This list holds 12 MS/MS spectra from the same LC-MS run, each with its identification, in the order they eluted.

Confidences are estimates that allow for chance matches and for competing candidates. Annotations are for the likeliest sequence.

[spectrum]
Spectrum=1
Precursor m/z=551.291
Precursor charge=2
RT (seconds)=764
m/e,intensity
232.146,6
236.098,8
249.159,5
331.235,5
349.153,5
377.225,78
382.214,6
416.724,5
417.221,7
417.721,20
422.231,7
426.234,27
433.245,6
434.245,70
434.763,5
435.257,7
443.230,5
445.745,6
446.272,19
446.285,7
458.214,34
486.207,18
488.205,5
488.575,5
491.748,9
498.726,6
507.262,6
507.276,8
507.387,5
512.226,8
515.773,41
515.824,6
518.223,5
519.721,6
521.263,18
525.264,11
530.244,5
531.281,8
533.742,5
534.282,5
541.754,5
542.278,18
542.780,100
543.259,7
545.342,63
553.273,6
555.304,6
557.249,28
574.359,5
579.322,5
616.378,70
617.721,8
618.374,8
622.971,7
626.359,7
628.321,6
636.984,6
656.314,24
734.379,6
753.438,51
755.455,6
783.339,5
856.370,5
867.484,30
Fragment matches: 446.272 is y4+; 545.342 is y5+; 616.378 is y6+; 753.438 is y7+; 377.225 is y7++; 867.484 is y8+; 434.245 is y8++; 515.773 is y9++; 349.153 is b3+; 486.207 is b4+; 557.249 is b5+; 656.314 is b6+; 507.262 is y9-NH3++; 458.214 is a4+; 628.321 is a6+; 542.780 is prec-NH3++
Potential peptides:
#1 AYNHAVSLAR | 99%
Chemical formula: C48H76N16O14
Intensity explained: 65%
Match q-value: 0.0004
Organism: Bos taurus
Measured neutral mass: 1100.567 Da

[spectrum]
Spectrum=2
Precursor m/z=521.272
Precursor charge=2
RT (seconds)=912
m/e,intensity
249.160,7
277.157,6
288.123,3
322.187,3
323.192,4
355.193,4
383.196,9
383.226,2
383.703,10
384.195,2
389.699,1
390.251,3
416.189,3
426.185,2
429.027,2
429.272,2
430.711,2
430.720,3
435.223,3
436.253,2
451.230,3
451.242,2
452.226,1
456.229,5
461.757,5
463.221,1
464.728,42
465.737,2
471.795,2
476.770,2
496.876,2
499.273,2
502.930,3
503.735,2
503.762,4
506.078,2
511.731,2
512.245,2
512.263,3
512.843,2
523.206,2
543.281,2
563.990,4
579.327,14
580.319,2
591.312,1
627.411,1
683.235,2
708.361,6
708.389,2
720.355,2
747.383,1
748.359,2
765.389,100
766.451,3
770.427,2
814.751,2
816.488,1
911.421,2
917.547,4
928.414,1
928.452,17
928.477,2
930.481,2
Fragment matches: 322.187 is y2+; 451.230 is y3+; 579.327 is y4+; 708.361 is y5+; 765.389 is y6+; 383.196 is y6++; 928.452 is y7+; 464.728 is y7++; 277.157 is b2+; 463.221 is b4+; 591.312 is b5+; 720.355 is b6+; 747.383 is y6-H2O+; 748.359 is y6-NH3+; 911.421 is y7-NH3+; 249.160 is a2+; 435.223 is a4+; 512.263 is prec-H2O++
Potential peptides:
#1 LYGEKEFR | 99%
Chemical formula: C48H72N12O14
Intensity explained: 66%
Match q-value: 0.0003
Measured neutral mass: 1040.529 Da

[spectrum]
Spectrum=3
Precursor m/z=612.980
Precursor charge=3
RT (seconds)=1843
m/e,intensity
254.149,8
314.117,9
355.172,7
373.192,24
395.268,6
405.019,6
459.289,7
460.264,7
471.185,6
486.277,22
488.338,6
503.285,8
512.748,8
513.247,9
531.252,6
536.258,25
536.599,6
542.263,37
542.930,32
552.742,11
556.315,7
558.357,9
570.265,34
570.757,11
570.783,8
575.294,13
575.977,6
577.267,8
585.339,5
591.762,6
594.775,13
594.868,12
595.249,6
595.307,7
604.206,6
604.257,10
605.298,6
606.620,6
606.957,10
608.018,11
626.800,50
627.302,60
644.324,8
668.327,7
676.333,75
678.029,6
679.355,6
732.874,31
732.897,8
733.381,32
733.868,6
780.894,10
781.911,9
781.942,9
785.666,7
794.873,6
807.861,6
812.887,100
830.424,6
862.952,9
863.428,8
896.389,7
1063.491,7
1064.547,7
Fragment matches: 896.389 is y9+; 512.748 is y10++; 570.265 is y11++; 626.800 is y12++; 676.333 is y13++; 732.874 is y14++; 812.887 is y15++; 542.263 is y15+++; 373.192 is b3+; 486.277 is b4+; 585.339 is b5+; 780.894 is y15-CH4SO++; 513.247 is y10++ isotope; 627.302 is y12++ isotope; 733.381 is y14++ isotope
Potential peptides:
#1 IVC[Carbamidomethyl]LVLDKSGSM[Oxidation]AASNR | 90%
Chemical formula: C75H133N23O26S2
Intensity explained: 55%
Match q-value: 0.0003
Organism: Bos taurus
Measured neutral mass: 1835.918 Da

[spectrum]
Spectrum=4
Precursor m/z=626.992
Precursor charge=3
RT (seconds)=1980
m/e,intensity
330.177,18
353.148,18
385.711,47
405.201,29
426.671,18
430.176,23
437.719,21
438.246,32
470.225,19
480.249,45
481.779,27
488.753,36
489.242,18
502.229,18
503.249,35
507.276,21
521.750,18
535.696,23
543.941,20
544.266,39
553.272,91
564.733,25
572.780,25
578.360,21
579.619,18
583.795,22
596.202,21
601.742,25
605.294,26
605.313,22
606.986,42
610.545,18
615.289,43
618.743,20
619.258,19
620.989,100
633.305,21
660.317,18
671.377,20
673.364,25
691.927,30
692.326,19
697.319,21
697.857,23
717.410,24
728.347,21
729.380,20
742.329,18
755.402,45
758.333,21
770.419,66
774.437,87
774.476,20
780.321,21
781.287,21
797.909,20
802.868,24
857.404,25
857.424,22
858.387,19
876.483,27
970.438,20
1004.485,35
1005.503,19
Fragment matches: 717.410 is y6+; 774.437 is y7+; 438.246 is y8++; 728.347 is y13++; 857.424 is b8+; 1004.485 is b9+; 553.272 is b10++; 544.266 is b10-H2O++; 572.780 is b11-H2O++; 620.989 is prec-H2O+++
Potential peptides:
#1 KPVVC[Carbamidomethyl]SEGFTGETVIQK | 90%
Chemical formula: C82H135N21O27S
Intensity explained: 26%
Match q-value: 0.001
Organism: Bos taurus
Measured neutral mass: 1877.954 Da

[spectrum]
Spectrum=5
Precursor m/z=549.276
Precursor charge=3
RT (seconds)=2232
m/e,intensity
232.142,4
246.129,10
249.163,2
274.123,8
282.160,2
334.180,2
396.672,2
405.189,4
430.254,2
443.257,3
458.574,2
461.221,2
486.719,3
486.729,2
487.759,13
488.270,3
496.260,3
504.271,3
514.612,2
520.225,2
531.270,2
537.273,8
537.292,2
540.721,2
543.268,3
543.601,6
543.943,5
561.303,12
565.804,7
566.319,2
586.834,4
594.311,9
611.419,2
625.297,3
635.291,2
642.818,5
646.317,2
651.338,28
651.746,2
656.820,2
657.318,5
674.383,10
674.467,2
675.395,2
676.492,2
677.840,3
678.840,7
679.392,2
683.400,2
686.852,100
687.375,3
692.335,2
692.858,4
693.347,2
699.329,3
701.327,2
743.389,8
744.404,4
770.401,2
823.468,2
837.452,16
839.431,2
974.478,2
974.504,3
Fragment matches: 232.142 is y2+; 561.303 is y5+; 674.383 is y6+; 837.452 is y7+; 974.504 is y8+; 487.759 is y8++; 537.292 is y9++; 565.804 is y10++; 594.311 is y11++; 651.338 is y12++; 686.852 is y13++; 743.389 is y14++; 274.123 is b2+; 405.189 is b8++; 486.719 is b9++; 543.268 is b10++; 642.818 is y12-NH3++; 677.840 is y13-H2O++; 396.672 is b8-NH3++; 699.329 is b13-NH3++; 246.129 is a2+; 543.601 is prec-NH3+++
Potential peptides:
#1 C[Carbamidomethyl]LANGGVHYITLDGR | 99%
Chemical formula: C70H112N22O22S
Intensity explained: 69%
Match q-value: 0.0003
Organism: Bos taurus
Measured neutral mass: 1644.806 Da

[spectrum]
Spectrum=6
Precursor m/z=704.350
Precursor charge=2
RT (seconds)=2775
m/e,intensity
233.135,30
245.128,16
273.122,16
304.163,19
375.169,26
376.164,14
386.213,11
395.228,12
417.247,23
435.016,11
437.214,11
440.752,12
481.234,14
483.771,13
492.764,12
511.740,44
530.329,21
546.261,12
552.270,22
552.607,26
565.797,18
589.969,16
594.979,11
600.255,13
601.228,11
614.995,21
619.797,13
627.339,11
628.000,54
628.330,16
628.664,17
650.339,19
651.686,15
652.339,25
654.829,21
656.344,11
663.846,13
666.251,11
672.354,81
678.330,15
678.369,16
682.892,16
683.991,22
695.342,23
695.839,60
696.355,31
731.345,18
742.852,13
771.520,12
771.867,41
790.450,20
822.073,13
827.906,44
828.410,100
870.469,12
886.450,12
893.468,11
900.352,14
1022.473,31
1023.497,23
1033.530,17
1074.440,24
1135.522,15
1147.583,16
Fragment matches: 304.163 is y2+; 417.247 is y3+; 530.329 is y4+; 790.450 is y6+; 1033.530 is y8+; 1147.583 is y9+; 375.169 is b3+; 731.345 is b6+; 600.255 is b5-H2O+; 601.228 is b5-NH3+; 233.135 is a2+; 672.354 is prec-CH4SO++; 695.342 is prec-H2O++; 695.839 is prec-NH3++
Potential peptides:
#1 M[Oxidation]INDQLM[Oxidation]LLER | 99%
Chemical formula: C58H102N16O20S2
Intensity explained: 27%
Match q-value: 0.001
Organism: Bos taurus
Measured neutral mass: 1406.685 Da

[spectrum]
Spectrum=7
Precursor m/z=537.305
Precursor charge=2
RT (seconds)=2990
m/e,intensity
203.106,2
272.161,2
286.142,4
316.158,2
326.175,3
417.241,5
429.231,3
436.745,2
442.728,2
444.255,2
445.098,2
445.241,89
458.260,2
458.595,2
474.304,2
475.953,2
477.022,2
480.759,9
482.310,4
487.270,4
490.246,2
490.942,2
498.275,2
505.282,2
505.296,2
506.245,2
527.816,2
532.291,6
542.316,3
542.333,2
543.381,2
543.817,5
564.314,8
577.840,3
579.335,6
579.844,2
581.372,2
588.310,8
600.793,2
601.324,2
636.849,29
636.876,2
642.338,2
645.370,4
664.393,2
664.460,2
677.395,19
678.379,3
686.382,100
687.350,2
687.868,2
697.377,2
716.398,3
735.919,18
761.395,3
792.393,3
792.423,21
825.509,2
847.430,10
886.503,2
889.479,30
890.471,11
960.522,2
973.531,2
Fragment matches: 532.291 is y4+; 645.370 is y5+; 847.430 is y7+; 960.522 is y8+; 480.759 is y8++; 429.231 is b4+; 542.316 is b5+; 581.372 is y5-CH4SO+
Potential peptides:
#1 LLSDLLPM[Oxidation]R | 90%
Chemical formula: C47H84N12O14S
Intensity explained: 8%
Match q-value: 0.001
Organism: Bos taurus
Measured neutral mass: 1072.595 Da

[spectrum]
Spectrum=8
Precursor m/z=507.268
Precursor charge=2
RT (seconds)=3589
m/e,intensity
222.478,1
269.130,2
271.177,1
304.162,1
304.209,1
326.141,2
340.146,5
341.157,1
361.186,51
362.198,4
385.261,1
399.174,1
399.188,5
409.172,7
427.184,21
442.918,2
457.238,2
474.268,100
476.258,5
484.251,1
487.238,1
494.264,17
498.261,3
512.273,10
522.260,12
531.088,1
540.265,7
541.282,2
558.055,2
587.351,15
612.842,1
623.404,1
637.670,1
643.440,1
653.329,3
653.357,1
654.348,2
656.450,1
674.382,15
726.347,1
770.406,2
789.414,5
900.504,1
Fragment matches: 304.162 is y2+; 361.186 is y3+; 474.268 is y4+; 587.351 is y5+; 674.382 is y6+; 789.414 is y7+; 340.146 is b3+; 427.184 is b4+; 540.265 is b5+; 653.357 is b6+; 457.238 is y4-NH3+; 409.172 is b4-H2O+; 522.260 is b5-H2O+; 399.188 is a4+; 512.273 is a5+; 498.261 is prec-H2O++
Potential peptides:
#1 [Gln->pyro-Glu]-QLDSILGER | 85%
#2 [Gln->pyro-Glu]-QLDSLLGER | 15%
I/L variants: identical fragment masses.
Chemical formula: C43H72N12O16
Intensity explained: 81%
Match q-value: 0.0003
Measured neutral mass: 1012.521 Da

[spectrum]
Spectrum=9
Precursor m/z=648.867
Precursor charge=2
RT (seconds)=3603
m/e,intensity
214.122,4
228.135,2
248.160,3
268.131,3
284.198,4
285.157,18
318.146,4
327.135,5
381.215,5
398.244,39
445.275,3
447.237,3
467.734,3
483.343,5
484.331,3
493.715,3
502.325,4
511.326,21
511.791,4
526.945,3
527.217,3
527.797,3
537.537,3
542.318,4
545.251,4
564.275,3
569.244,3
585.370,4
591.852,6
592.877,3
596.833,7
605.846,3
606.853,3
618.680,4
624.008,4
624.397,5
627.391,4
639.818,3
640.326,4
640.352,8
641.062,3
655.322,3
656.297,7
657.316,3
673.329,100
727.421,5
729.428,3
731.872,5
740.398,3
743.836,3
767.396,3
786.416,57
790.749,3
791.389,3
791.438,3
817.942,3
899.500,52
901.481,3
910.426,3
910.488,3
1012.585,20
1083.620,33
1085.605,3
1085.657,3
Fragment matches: 447.237 is y3+; 673.329 is y5+; 786.416 is y6+; 899.500 is y7+; 1012.585 is y8+; 1083.620 is y9+; 542.318 is y9++; 591.852 is y10++; 214.122 is b2+; 285.157 is b3+; 398.244 is b4+; 511.326 is b5+; 655.322 is y5-H2O+; 656.297 is y5-NH3+; 268.131 is b3-NH3+; 381.215 is b4-NH3+; 640.352 is prec-NH3++; 284.198 is internal VAI
Potential peptides:
#1 NVAILIPENWK | 99%
Chemical formula: C61H97N15O16
Intensity explained: 71%
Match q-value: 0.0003
Organism: Bos taurus
Measured neutral mass: 1295.719 Da

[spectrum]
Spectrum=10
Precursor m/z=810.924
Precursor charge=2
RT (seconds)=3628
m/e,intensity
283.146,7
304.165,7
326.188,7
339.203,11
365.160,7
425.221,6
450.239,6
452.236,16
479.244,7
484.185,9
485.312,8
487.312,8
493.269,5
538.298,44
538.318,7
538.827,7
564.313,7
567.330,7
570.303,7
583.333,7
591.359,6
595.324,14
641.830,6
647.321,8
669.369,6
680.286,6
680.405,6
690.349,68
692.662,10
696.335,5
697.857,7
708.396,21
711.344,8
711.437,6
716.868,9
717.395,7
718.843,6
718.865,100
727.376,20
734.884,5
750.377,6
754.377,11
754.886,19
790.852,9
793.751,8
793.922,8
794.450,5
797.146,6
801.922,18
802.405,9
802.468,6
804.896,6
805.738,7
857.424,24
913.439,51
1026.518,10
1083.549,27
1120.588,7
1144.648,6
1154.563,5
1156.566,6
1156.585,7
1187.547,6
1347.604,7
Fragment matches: 304.165 is y2+; 564.313 is y4+; 727.376 is y5+; 913.439 is y7+; 1026.518 is y8+; 1083.549 is y9+; 1154.563 is y10+; 641.830 is y11++; 690.349 is y12++; 718.865 is y13++; 754.377 is y14++; 339.203 is b4+; 538.298 is b6+; 595.324 is b7+; 708.396 is b8+; 450.239 is b5-NH3+; 680.405 is a8+; 801.922 is prec-H2O++; 802.405 is prec-NH3++
Potential peptides:
#1 LAGPQAGLGEYLFER | 99%
Chemical formula: C74H113N19O22
Intensity explained: 56%
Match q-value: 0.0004
Measured neutral mass: 1619.833 Da

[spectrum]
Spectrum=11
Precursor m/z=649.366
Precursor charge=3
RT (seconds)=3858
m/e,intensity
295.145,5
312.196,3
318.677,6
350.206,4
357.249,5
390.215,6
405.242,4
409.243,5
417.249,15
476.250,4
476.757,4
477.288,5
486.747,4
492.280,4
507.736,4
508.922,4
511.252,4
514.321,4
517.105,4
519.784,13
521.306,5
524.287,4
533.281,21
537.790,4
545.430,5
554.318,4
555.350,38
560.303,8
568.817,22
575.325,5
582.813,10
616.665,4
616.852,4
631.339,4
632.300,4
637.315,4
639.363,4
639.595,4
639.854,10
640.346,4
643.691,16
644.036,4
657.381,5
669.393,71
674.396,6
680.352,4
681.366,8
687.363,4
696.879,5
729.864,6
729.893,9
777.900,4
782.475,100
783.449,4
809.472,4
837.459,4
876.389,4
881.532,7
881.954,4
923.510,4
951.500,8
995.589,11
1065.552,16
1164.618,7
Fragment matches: 357.249 is y3+; 555.350 is y5+; 669.393 is y6+; 782.475 is y7+; 881.532 is y8+; 995.589 is y9+; 729.893 is y12++; 674.396 is b5+; 837.459 is b6+; 951.500 is b7+; 476.250 is b7++; 1065.552 is b8+; 533.281 is b8++; 1164.618 is b9+; 582.813 is b9++; 639.363 is b10++; 657.381 is b5-NH3+; 687.363 is b11-H2O++; 809.472 is a6+; 923.510 is a7+; 643.691 is prec-NH3+++; 409.243 is internal PTLP
Potential peptides:
#1 VKFLWYNNVINPTLPK | 99%
Chemical formula: C95H144N22O22
Intensity explained: 61%
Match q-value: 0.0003
Measured neutral mass: 1945.076 Da

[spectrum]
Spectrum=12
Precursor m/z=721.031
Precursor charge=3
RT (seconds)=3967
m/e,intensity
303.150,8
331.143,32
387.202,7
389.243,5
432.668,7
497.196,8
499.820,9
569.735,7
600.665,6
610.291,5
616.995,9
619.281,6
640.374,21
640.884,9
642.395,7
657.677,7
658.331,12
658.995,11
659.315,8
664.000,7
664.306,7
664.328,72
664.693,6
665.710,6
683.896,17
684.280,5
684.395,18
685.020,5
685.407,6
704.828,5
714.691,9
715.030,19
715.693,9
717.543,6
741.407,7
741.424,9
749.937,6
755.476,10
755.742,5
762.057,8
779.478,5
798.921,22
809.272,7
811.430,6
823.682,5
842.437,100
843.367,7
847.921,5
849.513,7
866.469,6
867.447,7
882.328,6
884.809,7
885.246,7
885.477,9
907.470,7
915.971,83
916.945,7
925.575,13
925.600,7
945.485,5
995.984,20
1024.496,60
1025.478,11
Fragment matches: 642.395 is y5+; 755.476 is y6+; 925.575 is y8+; 640.374 is y11++; 683.896 is y12++; 741.407 is y13++; 798.921 is y14++; 842.437 is y15++; 915.971 is y16++; 995.984 is y17++; 664.328 is y17+++; 1024.496 is y18++; 331.143 is b3+; 882.328 is b8+; 303.150 is a3+; 715.030 is prec-H2O+++; 684.395 is y12++ isotope
Potential peptides:
#1 LGC[Carbamidomethyl]FSDDSPWAGIIERPLK | 99%
Chemical formula: C97H149N25O29S
Intensity explained: 61%
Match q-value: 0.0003
Measured neutral mass: 2160.071 Da

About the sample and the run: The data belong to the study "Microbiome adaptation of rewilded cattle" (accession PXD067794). organism=Bos taurus. The study examines the gut microbiome of a herd of rewilded cattle foraging on forest plants, grasses and seaweeds, using metagenomics, metaproteomics and plant DNA sequencing. Faecal samples from one collection period were analysed by metaproteomics to see which forages are digested and how microbial functions look. Sample details: material: feces; setting: rewilded free-ranging herd, forest and coastal foraging; extract: microbial cell protein, in-gel tryptic digest. Enzymatic digestion was performed using trypsin. The instrument was timsTOF Pro.